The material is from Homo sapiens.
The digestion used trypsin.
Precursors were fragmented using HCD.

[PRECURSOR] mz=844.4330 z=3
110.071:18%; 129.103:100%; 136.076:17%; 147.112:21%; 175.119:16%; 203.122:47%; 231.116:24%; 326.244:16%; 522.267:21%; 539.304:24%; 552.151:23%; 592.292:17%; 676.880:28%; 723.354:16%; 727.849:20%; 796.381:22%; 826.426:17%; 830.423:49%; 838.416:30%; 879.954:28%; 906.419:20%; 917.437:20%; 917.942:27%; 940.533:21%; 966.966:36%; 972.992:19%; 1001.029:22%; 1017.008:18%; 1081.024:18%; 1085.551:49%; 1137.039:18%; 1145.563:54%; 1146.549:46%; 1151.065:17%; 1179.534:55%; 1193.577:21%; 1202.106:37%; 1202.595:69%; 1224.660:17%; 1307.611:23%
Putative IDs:
* KLEEVVIEHFKSWNAENTTEK, 0.99
Elemental formula: C113H175N29O37
Precursor error: +2.7 ppm
Backbone bonds with an ion: 12 of 20
Protein match: Fanconi anemia group M protein (FANCM, Q8IYD8)
Taxon: Homo sapiens
Annotation:
110.071:18% (Imm-H); 129.103:100% (y_1-H2O); 136.076:17% (none); 147.112:21% (y_1); 175.119:16% (none); 203.122:47% (none); 231.116:24% (y_4-NH3^2); 326.244:16% (none); 522.267:21% (none); 539.304:24% (b_9^2); 552.151:23% (none); 592.292:17% (y_5); 676.880:28% (b_11^2); 723.354:16% (none); 727.849:20% (y_12^2); 796.381:22% (y_13^2); 826.426:17% (none); 830.423:49% (none); 838.416:30% (precursor-H2O^3); 879.954:28% (none); 906.419:20% (y_8); 917.437:20% (y_15^2); 917.942:27% (y_15^2 M+1); 940.533:21% (b_8); 966.966:36% (y_16^2); 972.992:19% (none); 1001.029:22% (none); 1017.008:18% (none); 1081.024:18% (y_18^2); 1085.551:49% (none); 1137.039:18% (y_19-NH3^2); 1145.563:54% (y_19^2); 1146.549:46% (none); 1151.065:17% (none); 1179.534:55% (y_10); 1193.577:21% (y_20-NH3^2); 1202.106:37% (y_20^2); 1202.595:69% (none); 1224.660:17% (b_10); 1307.611:23% (y_11)